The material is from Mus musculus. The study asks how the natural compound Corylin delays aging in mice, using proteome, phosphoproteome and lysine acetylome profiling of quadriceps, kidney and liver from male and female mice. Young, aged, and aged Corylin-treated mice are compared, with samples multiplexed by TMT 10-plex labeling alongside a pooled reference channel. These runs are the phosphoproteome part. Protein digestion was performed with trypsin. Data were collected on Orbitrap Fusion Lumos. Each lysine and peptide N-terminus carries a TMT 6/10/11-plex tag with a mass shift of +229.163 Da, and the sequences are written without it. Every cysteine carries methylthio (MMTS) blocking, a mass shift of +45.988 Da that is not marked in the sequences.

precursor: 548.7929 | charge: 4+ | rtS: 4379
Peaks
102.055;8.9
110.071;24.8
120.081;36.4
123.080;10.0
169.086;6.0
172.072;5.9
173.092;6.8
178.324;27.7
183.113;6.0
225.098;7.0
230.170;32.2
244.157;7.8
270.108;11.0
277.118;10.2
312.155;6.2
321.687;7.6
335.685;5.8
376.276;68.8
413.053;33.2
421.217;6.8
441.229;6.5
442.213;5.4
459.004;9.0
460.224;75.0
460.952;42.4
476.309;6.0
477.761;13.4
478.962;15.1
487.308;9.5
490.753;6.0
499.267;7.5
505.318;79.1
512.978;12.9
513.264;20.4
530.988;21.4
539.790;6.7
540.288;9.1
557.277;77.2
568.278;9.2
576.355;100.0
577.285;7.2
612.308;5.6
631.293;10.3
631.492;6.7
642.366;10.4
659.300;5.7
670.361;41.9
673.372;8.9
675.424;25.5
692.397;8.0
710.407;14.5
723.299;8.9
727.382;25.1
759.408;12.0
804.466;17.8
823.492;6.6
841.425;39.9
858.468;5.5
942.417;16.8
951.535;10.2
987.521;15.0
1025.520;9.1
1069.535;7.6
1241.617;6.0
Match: DDPIGNLN(+0.98)TAFEVAEK (fairly confident)
PTMs: deamidation on N8
Elemental formula: C91[13C]8H156N20[15N]2O33
Calculated mass: 2191.1414 Da
Mass error: +0.5 ppm
Share of listed intensity explained: 60%
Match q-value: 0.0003
Source protein: Alpha-actinin-3 (Actn3, O88990)
Neutral mass: 2191.142 Da
Order taken from the database: D1-D2, L7-N8, T9-A10
Peak annotations: 576.355 (y3); 505.318 (y2); 557.277 (b3); 460.224 (b2); 376.276 (y1); 670.361 (b4); 841.425 (b6); 120.081 (imm. F); 230.170 (intact tag); 675.424 (y4); 727.382 (b5); 804.466 (y5); 642.366 (a4); 951.535 (y6); 277.118 (int. FE); 487.308 (y2-H2O); 102.055 (imm. E); 244.157 (y2-H2O²⁺); 1069.535 (b8); 173.092 (int. TA); 1241.617 (b10); 172.072 (int. GN); 442.213 (b2-H2O)